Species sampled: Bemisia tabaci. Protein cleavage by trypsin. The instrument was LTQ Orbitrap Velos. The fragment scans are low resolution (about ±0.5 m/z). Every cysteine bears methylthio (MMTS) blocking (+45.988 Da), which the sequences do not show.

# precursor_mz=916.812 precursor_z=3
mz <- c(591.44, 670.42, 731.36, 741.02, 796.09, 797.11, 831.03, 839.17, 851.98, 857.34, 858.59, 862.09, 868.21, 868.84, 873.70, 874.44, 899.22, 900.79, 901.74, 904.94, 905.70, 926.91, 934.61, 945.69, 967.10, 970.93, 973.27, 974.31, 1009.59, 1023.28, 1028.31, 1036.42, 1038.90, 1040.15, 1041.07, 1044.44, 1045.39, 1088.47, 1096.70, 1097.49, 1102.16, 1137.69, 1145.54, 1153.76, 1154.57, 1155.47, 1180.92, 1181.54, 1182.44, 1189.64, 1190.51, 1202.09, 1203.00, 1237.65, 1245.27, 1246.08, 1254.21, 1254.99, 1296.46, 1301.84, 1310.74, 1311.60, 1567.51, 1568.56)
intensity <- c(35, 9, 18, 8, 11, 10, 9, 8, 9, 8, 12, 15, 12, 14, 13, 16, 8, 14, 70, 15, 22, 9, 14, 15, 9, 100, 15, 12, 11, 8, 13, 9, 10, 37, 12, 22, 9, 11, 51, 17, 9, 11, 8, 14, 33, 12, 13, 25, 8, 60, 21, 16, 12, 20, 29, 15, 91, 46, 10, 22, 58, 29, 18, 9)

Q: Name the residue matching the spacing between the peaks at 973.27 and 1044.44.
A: The step is 71.17; alanine (A) has residue mass 71.04 and matches it.

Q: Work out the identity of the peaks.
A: 731.36 = y7 | 973.27 = y9 | 1044.44 = y10 | 1181.54 = y11 | 591.44 = y11^2 | 1296.46 = y12 | 741.02 = y14^2 | 862.09 = y16^2 | 1040.15 = y19^2 | 1096.70 = y20^2 | 1154.57 = y21^2 | 1189.64 = y22^2 | 1254.21 = y23^2 | 1310.74 = y24^2 | 945.69 = b17^2 | 1102.16 = b20^2 | 1137.69 = b21^2 | 1202.09 = b22^2 | 1237.65 = b23^2 | 670.42 = b12^2 or b6 | 1301.84 = b24^2 or y24-18^2 | 1045.39 = y10 iso1 | 1182.44 = y11 iso1

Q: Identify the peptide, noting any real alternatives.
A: {"KLEADINELEIALDHANKANAEAQK": "99%"}

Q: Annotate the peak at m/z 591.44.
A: That's y11^2 at m/z 591.44, in other words the last 11 residues (HANKANAEAQK), charge 2+.

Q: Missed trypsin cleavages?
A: Cleavage was missed after K1 and K18, for a total of 2.

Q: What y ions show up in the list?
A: y7, y9, y10, y11, y12, y14, y16, y19, y20, y21, y22, y23 and y24.